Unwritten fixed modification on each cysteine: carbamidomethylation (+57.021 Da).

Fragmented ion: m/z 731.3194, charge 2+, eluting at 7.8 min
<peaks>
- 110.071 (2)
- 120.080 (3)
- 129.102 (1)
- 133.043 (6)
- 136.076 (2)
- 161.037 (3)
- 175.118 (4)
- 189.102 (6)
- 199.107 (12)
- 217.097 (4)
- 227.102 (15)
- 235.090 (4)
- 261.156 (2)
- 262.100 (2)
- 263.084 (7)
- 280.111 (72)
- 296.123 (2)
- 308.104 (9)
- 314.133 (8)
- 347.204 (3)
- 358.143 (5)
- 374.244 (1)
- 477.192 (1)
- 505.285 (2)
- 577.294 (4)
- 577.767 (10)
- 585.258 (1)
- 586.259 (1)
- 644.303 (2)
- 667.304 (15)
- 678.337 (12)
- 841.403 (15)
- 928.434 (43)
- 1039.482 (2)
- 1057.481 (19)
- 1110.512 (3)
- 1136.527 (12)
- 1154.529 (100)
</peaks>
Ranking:
1) CFPESYTTEATR (almost certain, 99%)
PTMs: only the fixed ones
Chemical formula: C62H92N16O23S
Calculated mass: 1460.6242 Da
Bond coverage: 8 of 11
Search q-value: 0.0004
Neutral mass: 1460.624 Da
Fragment matches: 120.080 -> F immonium | 133.043 -> a1 | 136.076 -> Y immonium | 175.118 -> y1 | 199.107 -> internal-PE-28 | 227.102 -> internal-PE | 280.111 -> a2 | 296.123 -> internal-PES-18 | 308.104 -> b2 | 314.133 -> internal-PES | 347.204 -> y3 | 577.294 -> y5 | 577.767 -> y10^2 | 678.337 -> y6 | 841.403 -> y7 | 928.434 -> y8 | 1039.482 -> y9-18 | 1057.481 -> y9 | 1136.527 -> y10-18 | 1154.529 -> y10

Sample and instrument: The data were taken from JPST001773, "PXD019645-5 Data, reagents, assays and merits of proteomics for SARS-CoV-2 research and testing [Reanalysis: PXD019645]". Cell lysate digested and fractionated offline (about 48 fractions); fractions analysed by LC-MS/MS on an Orbitrap Fusion Lumos, processed with MaxQuant. Proteolytic enzyme: trypsin. Source instrument: Orbitrap Fusion Lumos.